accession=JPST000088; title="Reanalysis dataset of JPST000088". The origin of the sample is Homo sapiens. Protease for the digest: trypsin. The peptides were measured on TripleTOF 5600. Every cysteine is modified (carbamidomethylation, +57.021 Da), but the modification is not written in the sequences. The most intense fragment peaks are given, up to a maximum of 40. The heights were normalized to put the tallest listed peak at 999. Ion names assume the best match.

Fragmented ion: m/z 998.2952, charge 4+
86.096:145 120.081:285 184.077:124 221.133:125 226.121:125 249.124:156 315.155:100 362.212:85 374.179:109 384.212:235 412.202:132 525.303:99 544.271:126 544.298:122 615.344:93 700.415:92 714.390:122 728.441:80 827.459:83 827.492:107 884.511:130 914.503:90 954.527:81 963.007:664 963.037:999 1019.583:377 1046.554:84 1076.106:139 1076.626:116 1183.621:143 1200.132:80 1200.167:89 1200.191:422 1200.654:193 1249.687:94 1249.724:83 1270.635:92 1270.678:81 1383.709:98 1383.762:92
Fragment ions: 963.007 is y16++ | 1076.106 is y18++ +LL | 1200.132 is y20++ +TF | 1249.687 is y21++ +V | 544.271 is b5 | 827.459 is b8 +LAV | 1270.635 is y10-NH3 | 1383.709 is y11-NH3 | 86.096 is Imm-L/I | 120.081 is Imm-F
Peptide: LGIMELAVGLTSCFVTFLLPAGWILSHLETYRRPE
Est. probability: 60%
Next best: something else (confidence 40%)